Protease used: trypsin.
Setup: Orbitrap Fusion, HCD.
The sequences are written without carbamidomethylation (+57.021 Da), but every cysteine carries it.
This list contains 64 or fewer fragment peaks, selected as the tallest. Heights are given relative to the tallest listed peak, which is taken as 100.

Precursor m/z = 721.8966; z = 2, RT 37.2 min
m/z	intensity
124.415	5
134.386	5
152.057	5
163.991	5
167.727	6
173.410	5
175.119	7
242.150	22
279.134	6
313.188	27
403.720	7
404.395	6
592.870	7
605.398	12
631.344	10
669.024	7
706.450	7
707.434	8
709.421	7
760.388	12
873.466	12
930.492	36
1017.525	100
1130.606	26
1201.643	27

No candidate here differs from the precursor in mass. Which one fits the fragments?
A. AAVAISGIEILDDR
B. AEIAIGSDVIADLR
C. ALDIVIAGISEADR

The answer is A. For the b and y ions, the match counts are 10 for A, 1 for B and 1 for C.

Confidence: 99%
Annotated peaks: 1017.525 = y9, 930.492 = y8, 1201.643 = y11, 313.188 = b4, 1130.606 = y10, 242.150 = b3, 760.388 = y6, 873.466 = y7, 631.344 = y5, 175.119 = y1